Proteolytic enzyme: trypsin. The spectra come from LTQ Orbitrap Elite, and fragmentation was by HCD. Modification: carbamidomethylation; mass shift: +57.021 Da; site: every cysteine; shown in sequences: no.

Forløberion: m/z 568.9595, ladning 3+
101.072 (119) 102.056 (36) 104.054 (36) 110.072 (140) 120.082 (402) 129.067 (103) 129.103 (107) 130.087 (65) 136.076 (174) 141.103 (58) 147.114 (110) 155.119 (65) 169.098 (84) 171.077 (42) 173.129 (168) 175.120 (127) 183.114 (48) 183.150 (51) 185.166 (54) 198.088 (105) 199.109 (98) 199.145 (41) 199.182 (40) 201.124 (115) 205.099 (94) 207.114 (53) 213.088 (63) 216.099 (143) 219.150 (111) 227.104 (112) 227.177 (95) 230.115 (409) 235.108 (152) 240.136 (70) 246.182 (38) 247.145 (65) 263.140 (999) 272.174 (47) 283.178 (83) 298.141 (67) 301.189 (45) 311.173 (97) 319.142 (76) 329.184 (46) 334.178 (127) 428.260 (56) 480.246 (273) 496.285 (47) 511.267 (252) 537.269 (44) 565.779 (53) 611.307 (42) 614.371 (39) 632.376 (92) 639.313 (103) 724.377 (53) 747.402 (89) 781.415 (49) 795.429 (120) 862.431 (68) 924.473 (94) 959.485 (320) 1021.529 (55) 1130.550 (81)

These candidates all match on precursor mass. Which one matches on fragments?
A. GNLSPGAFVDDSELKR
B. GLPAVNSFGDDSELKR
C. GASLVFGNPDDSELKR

Choice C (GASLVFGNPDDSELKR). Counting the matched b and y ions gives 4 for A, 4 for B and 13 for C.

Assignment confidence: 99%
Ion assignments:
m/z 175.120: y1
m/z 632.376: y5
m/z 747.402: y6
m/z 862.431: y7
m/z 959.485: y8
m/z 480.246: y8 2+
m/z 537.269: y9 2+
m/z 1130.550: y10
m/z 565.779: y10 2+
m/z 639.313: y11 2+
m/z 129.067: b2
m/z 216.099: b3
m/z 329.184: b4
m/z 614.371: y5-H2O
m/z 198.088: b3-H2O
m/z 311.173: b4-H2O
m/z 101.072: a2
m/z 301.189: a4
m/z 319.142: FGN internal
m/z 102.056: imm(E)
m/z 120.082: imm(F)
Probable second peptide in the scan: IPEAIDSYVK (2+), giving y1 147.114, y2 246.182, y5 611.307, y7 795.429, y8 924.473, y9 1021.529